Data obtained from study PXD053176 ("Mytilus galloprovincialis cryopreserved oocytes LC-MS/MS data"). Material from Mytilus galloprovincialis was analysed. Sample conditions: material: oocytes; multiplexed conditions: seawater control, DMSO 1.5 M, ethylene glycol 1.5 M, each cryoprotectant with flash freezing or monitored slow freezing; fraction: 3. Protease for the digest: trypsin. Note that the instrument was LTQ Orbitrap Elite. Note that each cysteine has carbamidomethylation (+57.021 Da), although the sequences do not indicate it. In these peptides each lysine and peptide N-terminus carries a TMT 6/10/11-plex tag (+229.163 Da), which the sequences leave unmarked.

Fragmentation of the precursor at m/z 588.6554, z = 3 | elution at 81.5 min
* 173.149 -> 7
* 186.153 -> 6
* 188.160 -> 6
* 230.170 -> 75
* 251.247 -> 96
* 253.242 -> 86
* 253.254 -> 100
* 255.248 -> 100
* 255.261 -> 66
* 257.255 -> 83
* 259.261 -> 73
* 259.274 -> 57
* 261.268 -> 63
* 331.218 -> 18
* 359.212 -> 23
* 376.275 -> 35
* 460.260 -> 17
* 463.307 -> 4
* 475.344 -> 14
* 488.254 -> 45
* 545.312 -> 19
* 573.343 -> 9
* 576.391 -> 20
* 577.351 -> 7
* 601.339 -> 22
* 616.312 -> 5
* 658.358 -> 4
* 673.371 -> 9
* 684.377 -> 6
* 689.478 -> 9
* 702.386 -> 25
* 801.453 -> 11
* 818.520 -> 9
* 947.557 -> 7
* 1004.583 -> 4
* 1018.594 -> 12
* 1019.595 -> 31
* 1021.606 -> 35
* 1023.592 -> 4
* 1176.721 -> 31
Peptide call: TVDQATNDINSK (prob. 0.90)
PTMs: only the fixed ones
Elemental formula: C68[13C]8H128N18[15N]2O27
Theoretical neutral mass: 1762.9467 Da
Matched intensity: 15%
Protein: ZP domain-containing protein (MGAL_10B052630, A0A8B6FDI6)
Neutral mass: 1762.944 Da
Residues whose order the peaks leave open: V2-D3, A5-T6, N7-I9
Ion assignments: intact tag at 230.170, b1 at 331.218, y1 at 376.275, y6++ at 460.260, y2 at 463.307, b3 at 545.312, y3 at 577.351, b4 at 673.371